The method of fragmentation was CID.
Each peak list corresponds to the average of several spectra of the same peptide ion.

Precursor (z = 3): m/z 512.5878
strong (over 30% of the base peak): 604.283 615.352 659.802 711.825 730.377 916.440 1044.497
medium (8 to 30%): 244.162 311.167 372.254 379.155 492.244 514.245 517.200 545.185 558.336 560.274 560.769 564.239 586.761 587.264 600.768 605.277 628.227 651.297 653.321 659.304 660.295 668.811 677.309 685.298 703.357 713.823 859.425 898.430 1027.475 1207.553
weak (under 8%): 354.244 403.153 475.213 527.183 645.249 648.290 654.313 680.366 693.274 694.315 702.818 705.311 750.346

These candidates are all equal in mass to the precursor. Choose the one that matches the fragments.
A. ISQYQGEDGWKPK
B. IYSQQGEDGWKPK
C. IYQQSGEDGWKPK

A, namely ISQYQGEDGWKPK.

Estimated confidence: secure
Assigned peaks:
y2	244.162
y3	372.254
y4	558.336
y5	615.352
y6	730.377
y7	859.425
y8	916.440
y9	1044.497
y10	1207.553
y10^2+	604.283
y12^2+	711.825
b4	492.244
b6	677.309
y3-H2O	354.244
y8-H2O	898.430
y9-NH3	1027.475
y9-NH3^2+	514.245
y11-NH3^2+	659.802
y12-H2O^2+	702.818
b3-H2O	311.167
b4-NH3	475.213
b6-H2O	659.304
b6-NH3	660.295
int SQY	379.155